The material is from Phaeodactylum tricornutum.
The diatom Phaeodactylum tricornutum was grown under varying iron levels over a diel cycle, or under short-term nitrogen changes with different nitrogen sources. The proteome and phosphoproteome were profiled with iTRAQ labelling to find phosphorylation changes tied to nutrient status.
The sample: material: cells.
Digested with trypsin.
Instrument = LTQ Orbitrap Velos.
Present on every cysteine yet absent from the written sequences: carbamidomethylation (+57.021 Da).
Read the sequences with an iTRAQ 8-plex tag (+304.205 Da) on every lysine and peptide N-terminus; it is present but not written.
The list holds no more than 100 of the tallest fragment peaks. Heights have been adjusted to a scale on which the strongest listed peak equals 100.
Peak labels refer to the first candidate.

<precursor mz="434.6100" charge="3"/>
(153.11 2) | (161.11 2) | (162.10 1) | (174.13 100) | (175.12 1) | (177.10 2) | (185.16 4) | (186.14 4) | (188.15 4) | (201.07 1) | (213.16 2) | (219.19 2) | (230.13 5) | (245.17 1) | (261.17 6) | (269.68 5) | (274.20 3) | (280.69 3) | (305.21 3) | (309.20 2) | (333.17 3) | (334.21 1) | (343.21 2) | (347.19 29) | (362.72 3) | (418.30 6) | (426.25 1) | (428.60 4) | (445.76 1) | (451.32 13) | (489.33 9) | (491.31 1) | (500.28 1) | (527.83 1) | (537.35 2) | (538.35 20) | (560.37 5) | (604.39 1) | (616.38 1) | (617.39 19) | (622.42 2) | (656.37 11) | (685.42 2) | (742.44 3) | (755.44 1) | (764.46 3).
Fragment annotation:
| m/z | ion |
|---|---|
| 269.68 | y2 2+ |
| 305.21 | whole tag |
| 334.21 | y3-H2O 2+ |
| 343.21 | y3 2+ |
| 362.72 | y4-H2O 2+ |
| 418.30 | b1 |
| 428.60 | precursor-H2O 3+ |
| 451.32 | y1 |
| 489.33 | b2 |
| 538.35 | y2 |
| 560.37 | b3 |
| 617.39 | b4 |
| 685.42 | y3 |
| 742.44 | y4 |
| 764.46 | b5 |
What it could be:
1. LAAGFSK - 0.90
Modified residues: only the fixed ones; Mass error: +9.0 ppm; Bonds covered: 6 of 6; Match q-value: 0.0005; Protein: Uncharacterized protein (PTTT1_LOCUS44620, A0A8J9X8T6)